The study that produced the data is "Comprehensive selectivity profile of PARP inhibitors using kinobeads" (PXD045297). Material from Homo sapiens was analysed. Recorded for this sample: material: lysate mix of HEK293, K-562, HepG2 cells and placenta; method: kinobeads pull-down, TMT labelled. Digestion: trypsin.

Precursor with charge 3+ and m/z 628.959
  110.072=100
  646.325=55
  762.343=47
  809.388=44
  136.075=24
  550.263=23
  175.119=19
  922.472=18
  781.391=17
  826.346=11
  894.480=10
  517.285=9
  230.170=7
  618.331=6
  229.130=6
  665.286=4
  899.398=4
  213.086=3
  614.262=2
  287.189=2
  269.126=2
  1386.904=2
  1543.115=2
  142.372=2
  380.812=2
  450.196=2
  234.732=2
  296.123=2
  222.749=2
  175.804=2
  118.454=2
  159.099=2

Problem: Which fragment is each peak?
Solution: 110.07 (imm(H)) | 136.08 (imm(Y)) | 175.12 (y1) | 213.09 (internal PD) | 230.17 (tag ion) | 287.19 (b1) | 450.20 (y3-NH3) | 517.29 (b3) | 550.26 (y4-CH4SO) | 614.26 (y4) | 618.33 (a4) | 646.33 (b4) | 665.29 (y5-CH4SO) | 762.34 (y6-CH4SO) | 781.39 (a5) | 809.39 (b5) | 826.35 (y6) | 894.48 (a6) | 899.40 (y7-CH4SO) | 922.47 (b6)

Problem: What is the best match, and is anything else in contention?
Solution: (tmt)-GTEEYLHPDM(ox)YER (confidence 99%)

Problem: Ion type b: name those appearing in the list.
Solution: b1, b3, b4, b5 and b6.

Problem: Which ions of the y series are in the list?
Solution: y1, y4 and y6.

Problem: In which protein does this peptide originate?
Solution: Inhibitor of nuclear factor kappa-B kinase subunit epsilon (IKBKE, Q14164), residues 175 to 187; it is shared, with other genes numbering 1.